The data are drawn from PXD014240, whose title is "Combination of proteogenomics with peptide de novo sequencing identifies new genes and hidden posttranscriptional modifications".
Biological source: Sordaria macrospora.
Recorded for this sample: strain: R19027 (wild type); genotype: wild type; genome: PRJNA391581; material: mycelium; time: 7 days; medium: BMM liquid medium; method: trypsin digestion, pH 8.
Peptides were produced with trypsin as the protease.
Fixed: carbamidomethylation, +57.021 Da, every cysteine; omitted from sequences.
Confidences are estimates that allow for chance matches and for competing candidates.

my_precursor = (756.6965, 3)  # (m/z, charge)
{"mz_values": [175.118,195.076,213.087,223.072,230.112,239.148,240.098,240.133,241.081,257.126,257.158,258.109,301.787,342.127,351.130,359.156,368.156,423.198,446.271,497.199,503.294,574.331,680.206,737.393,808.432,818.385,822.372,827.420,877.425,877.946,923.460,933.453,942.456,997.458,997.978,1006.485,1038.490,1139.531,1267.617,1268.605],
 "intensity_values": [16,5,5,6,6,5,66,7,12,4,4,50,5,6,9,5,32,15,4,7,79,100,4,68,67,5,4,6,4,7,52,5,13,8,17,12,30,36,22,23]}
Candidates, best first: {"EQQETEQKKTDDAYAGATVR": 0.99}
Elemental formula: C93H150N28O38
Calculated monoisotopic mass: 2267.0666 Da
Error: +0.5 ppm
Matched intensity: 80%
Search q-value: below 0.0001
From protein: Cystathionine beta-synthase (SMACR_09602, A0A8S8ZJL7)
Position in protein: 360-379
Fragment ions: 175.118 is y1, 230.112 is a2, 240.098 is b2-H2O, 241.081 is b2-NH3, 257.126 is internal QQ, 257.158 is y2-NH3, 258.109 is b2, 359.156 is internal QET, 368.156 is b3-H2O, 446.271 is y4, 497.199 is b4-H2O, 503.294 is y5, 574.331 is y6, 737.393 is y7, 808.432 is y8, 923.460 is y9, 933.453 is y17-NH3 2+, 1038.490 is y10, 1139.531 is y11, 1267.617 is y12